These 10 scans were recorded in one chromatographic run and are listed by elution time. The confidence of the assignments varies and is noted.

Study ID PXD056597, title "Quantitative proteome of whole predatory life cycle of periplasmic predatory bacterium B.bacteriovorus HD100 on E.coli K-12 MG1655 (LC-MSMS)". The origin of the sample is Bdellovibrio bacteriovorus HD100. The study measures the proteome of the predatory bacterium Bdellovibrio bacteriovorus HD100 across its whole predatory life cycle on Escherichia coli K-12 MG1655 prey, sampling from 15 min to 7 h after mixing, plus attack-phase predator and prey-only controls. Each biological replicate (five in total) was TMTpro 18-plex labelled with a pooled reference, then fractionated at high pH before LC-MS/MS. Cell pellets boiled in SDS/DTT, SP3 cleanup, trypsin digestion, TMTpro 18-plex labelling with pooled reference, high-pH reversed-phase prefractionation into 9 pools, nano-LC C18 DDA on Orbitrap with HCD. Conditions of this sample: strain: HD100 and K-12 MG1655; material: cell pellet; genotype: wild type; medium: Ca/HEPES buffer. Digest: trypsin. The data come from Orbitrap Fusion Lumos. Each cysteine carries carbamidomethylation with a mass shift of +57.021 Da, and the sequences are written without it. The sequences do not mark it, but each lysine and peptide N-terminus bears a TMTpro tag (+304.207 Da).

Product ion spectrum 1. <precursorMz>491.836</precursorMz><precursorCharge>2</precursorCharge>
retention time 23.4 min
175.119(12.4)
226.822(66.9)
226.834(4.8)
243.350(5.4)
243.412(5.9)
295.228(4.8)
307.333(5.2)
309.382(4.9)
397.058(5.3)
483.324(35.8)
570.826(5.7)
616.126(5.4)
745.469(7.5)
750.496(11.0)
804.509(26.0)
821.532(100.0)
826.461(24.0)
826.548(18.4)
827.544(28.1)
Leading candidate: not identified

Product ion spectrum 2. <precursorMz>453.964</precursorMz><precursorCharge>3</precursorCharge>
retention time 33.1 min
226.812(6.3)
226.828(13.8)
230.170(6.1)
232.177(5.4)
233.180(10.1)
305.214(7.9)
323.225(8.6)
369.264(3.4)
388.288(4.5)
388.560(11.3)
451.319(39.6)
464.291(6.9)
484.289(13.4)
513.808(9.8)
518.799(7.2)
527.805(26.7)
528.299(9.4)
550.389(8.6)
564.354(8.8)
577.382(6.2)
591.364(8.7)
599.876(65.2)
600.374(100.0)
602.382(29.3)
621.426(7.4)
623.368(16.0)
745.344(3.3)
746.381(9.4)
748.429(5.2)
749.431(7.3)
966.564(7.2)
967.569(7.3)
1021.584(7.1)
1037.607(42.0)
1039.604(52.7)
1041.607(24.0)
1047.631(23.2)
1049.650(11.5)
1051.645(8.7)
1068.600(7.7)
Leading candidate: no reliable match

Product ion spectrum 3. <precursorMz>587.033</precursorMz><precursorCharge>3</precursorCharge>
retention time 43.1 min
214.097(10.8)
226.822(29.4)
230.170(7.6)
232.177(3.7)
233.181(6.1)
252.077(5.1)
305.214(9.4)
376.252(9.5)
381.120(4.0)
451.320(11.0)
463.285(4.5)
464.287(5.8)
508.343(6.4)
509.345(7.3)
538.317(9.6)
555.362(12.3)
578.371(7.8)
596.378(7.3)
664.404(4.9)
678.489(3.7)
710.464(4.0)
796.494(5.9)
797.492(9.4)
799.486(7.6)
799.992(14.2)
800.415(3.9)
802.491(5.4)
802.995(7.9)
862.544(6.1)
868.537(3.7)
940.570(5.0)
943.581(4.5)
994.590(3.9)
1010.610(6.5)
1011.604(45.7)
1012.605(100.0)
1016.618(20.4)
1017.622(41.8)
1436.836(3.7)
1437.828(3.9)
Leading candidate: not identified

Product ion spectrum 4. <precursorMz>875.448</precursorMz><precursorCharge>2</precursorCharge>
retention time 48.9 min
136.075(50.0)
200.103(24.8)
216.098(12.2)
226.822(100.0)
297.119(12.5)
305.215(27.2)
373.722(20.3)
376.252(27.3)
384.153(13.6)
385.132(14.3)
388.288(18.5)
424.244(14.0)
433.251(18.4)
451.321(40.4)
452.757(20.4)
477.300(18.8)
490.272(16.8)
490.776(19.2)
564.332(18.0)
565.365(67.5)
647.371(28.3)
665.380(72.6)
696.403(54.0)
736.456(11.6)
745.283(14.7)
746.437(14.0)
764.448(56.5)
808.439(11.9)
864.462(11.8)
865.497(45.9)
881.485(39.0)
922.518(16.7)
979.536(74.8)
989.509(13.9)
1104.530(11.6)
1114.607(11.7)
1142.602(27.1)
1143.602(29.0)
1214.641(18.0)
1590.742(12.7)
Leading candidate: no reliable match

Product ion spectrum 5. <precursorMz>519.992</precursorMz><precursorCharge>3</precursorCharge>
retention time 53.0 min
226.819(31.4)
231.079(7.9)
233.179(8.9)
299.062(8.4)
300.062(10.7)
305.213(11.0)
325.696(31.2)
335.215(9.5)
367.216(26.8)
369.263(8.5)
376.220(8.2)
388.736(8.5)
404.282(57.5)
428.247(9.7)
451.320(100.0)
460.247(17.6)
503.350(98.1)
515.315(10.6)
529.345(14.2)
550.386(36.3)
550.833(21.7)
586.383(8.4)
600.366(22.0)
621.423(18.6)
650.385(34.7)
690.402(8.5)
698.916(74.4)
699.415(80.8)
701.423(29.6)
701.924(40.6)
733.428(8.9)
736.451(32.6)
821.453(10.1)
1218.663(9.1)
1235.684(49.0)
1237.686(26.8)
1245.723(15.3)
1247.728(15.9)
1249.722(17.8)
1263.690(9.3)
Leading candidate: KYEAVLAR
Probability correct: 65%
Identified fragments:
ion	m/z
y5	529.345
y7	821.453
b1^2+	369.263
b3^2+	515.315
b4^2+	550.833
b5^2+	600.366
intact tag	305.213

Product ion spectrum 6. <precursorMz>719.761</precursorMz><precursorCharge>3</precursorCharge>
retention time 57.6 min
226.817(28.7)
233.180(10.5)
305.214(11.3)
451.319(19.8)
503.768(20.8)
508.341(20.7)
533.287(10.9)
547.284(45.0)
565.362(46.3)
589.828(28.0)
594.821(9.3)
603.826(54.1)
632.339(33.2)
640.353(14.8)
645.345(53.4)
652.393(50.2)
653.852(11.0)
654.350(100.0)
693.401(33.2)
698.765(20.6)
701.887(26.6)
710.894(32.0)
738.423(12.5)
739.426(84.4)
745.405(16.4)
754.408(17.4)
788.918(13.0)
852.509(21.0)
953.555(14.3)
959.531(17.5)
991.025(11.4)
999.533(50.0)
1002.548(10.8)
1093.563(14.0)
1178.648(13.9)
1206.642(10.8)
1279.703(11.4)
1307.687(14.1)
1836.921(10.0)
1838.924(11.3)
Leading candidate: KLEQENQDLK
Probability correct: 30%
Identified fragments:
ion	m/z
y7	1178.648
y7^2+	589.828
y8	1307.687
y8^2+	654.350
y9^2+	710.894
y8-18^2+	645.345
y9-18^2+	701.887

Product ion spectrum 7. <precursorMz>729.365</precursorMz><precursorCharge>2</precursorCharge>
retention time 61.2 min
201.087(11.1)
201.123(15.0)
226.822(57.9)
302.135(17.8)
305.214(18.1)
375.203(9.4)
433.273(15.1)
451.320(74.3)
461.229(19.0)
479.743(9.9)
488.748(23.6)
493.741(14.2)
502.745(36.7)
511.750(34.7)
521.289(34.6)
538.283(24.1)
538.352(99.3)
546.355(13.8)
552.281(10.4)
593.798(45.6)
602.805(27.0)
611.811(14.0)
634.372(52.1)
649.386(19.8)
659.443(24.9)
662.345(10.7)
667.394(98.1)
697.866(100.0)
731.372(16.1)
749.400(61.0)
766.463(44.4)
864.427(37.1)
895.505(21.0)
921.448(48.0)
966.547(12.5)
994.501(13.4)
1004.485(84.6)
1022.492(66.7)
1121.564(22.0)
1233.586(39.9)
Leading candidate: unassigned

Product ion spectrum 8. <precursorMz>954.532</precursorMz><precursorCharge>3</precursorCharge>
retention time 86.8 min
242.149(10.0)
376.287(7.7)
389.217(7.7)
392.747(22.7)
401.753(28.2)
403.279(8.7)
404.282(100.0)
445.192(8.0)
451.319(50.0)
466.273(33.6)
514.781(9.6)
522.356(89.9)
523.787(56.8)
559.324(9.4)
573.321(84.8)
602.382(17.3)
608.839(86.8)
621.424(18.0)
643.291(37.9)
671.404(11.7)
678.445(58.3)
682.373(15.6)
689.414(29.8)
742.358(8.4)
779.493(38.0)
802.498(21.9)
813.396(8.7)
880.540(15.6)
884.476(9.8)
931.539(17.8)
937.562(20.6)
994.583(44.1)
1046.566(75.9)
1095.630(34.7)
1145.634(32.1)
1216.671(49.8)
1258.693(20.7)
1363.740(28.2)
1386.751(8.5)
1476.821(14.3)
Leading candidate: none found

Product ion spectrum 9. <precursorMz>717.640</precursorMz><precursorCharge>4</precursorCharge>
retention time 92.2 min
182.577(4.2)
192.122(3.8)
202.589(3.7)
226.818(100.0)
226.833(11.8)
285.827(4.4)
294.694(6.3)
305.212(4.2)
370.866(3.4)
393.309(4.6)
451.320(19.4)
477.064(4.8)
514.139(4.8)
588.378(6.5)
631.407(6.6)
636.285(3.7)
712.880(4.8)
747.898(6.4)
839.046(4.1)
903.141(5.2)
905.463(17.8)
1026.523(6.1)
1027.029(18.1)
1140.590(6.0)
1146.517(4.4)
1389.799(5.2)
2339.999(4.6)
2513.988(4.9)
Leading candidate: none found

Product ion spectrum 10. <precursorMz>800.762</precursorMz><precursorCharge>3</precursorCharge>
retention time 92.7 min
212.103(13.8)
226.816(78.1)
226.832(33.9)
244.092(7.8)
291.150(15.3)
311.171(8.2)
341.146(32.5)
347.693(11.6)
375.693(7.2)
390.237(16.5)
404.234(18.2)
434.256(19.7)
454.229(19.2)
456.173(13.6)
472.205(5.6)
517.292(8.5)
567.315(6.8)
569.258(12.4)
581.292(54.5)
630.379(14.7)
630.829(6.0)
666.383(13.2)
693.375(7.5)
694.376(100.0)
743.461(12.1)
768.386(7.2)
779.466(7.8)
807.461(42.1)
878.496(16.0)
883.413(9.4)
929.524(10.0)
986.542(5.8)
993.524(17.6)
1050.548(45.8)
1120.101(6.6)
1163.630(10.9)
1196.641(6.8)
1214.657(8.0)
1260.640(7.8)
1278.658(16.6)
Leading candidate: unassigned